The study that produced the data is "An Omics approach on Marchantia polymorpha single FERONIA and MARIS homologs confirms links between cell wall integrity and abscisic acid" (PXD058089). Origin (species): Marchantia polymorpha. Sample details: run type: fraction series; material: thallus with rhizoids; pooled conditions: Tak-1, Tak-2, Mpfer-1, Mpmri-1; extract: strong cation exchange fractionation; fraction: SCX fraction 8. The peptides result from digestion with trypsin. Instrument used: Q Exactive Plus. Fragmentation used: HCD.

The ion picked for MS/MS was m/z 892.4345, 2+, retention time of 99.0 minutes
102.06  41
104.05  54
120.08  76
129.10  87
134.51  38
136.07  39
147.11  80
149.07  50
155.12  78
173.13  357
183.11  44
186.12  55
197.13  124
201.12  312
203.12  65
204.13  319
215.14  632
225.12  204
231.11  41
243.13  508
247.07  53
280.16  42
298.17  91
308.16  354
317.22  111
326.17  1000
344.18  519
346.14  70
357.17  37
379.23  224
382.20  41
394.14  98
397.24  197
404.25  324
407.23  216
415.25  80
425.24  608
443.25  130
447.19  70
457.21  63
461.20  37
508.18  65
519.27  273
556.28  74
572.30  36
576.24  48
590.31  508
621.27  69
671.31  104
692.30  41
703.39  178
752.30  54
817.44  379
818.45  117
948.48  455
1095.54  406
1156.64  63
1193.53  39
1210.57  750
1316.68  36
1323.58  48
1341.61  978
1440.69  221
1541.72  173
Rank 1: ELTVMDFMNIADSLGK
How sure: firm, 99%
Elemental formula: C77H126N18O26S2
Error: +0.7 ppm
Backbone bonds with an ion: 14 of 15
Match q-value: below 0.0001
Protein match: CBS domain-containing protein (AXG93_59s1100, A0A176W4Y9)
Location: 355-370
Observed mass: 1782.854 Da
Fragment assignments: a1 (102.06), Imm-M (104.05), Imm-F (120.08), y1-H2O (129.10), y1 (147.11), int. TV-CO (173.13), int. TV-H2O (183.11), y2-H2O (186.12), int. TV (201.12), int. VM-CO (203.12), y2 (204.13), a2 (215.14), b2-H2O (225.12), int. VM (231.11), b2 (243.13), int. MD (247.07), y3 (317.22), b3-H2O (326.17), b3 (344.18), int. VMD (346.14), int. MDF (394.14), y4 (404.25), a4 (415.25), b4-H2O (425.24), b4 (443.25), int. TVMD (447.19), int. DFMN (508.18), y5 (519.27), b5-H2O (556.28), y6-H2O (572.30), y6 (590.31), y12^2 (671.31), y7 (703.39), y8 (817.44), y9 (948.48), y10 (1095.54), y11-NH3 (1193.53), y11 (1210.57), y12 (1341.61), y13 (1440.69), y14 (1541.72)